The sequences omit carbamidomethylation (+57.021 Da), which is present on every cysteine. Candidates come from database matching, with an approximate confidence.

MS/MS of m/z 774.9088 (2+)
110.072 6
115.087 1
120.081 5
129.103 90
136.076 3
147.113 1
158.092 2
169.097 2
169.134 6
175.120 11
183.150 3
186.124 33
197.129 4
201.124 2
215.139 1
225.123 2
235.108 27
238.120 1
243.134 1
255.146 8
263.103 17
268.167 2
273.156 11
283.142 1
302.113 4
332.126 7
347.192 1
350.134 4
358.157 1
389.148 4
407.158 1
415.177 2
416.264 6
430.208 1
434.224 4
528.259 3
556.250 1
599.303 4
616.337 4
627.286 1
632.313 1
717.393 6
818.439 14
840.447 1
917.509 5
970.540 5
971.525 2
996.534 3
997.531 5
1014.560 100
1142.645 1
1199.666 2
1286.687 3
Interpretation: DFSGKPVTTAEQLR - 0.99
Mods: none | Calculated monoisotopic mass: 1547.7944 Da | Precursor error: +5.6 ppm | Protein: Adenylate kinase (adk-1, Q9HE76) | Protein positions: 29-42 | Taxon: Neurospora crassa | Measured neutral mass: 1547.803 Da | Residues whose order the peaks leave open: D1-F2, A10-E11, Q12-L13
Fragment annotation:
- 120.081: immonium F
- 158.092: y1-NH3
- 169.134: PV-CO internal
- 175.120: y1
- 186.124: GK internal
- 197.129: PV internal
- 201.124: VT internal
- 235.108: a2
- 255.146: SGK-H2O internal
- 263.103: b2
- 273.156: SGK internal
- 332.126: b3-H2O
- 350.134: b3
- 389.148: b4-H2O
- 407.158: b4
- 416.264: y3
- 599.303: y5-NH3
- 616.337: y5
- 632.313: b6
- 717.393: y6
- 818.439: y7
- 917.509: y8
- 996.534: y9-H2O
- 997.531: y9-NH3
- 1014.560: y9
- 1142.645: y10
- 1199.666: y11
- 1286.687: y12

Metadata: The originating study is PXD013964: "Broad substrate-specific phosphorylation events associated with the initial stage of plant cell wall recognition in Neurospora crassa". The sample originates from Neurospora crassa. The sample: strain: FGSC 2489; genotype: wild type; medium: Vogel's salts, pre-grown on 2% sucrose; treatment: D-xylose; dose: 2 mM; time: 2 minute. Proteolysis: trypsin. Note that the instrument was Q Exactive.